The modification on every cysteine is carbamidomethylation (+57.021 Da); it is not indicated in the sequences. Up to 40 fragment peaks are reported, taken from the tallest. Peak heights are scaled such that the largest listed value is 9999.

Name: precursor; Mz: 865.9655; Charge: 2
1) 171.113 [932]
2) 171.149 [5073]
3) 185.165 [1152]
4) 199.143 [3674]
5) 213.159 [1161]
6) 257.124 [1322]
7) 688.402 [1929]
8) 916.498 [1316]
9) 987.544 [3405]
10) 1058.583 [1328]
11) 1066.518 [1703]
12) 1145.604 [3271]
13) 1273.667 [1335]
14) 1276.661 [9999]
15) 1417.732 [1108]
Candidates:
1. VLTSGGASAAIDGIETLR (90%)
Modifications: none | Theoretical neutral mass: 1729.9210 Da | Explained intensity: 44% | Cleavages seen: 8 of 17 | Protein match: PF03932 family protein CutC (cutC, A0AAJ5VAC6) | Location: 151-168
Peak labels:
171.113  internal GI
185.165  a2
213.159  b2
688.402  y6
916.498  y8
987.544  y9
1058.583  y10
1145.604  y11
1273.667  y13
1417.732  y15

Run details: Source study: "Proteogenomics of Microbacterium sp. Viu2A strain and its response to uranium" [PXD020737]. The sample derives from Microbacterium sp. Experimental condition: strain: Viu2A. Digestion of the proteins employed trypsin. Instrument | Q Exactive HF.